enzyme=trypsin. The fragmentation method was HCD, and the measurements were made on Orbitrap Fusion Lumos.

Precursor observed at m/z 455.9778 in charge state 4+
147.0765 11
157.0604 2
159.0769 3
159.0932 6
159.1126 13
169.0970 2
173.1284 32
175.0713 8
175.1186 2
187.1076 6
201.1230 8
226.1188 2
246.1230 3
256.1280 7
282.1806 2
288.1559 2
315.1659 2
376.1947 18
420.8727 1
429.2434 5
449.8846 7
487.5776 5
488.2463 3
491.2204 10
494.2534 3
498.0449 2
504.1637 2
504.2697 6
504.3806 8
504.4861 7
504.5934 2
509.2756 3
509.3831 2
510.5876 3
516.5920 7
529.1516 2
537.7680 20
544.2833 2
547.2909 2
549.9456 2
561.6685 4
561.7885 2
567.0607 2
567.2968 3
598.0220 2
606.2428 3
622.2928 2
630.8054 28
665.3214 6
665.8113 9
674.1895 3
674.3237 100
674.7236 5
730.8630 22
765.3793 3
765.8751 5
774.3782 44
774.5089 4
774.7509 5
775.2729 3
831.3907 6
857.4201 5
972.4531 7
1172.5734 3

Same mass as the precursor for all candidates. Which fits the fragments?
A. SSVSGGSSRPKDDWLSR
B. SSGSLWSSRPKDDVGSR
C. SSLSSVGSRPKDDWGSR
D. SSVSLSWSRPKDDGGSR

Option D.

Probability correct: 0.99
Peak assignments: 147.0765 a2, 157.0604 b2-H2O, 159.0932 imm. W, 159.1126 internal-SV-CO, 169.0970 internal-SV-H2O, 173.1284 internal-SL-CO, 175.0713 b2, 175.1186 y1, 187.1076 internal-SV, 201.1230 internal-SL, 256.1280 b3-H2O, 288.1559 internal-SLS, 376.1947 y4, 420.8727 y11+++, 449.8846 y12+++, 487.5776 y13+++, 491.2204 y5, 494.2534 y9++, 516.5920 y14+++, 537.7680 y10++, 544.2833 b10++, 606.2428 y6, 622.2928 y11-NH3++, 630.8054 y11++, 665.3214 y12-H2O++, 665.8113 y12-NH3++, 674.3237 y12++, 730.8630 y13++, 765.3793 y14-H2O++, 765.8751 y14-NH3++, 774.3782 y14++, 831.3907 y8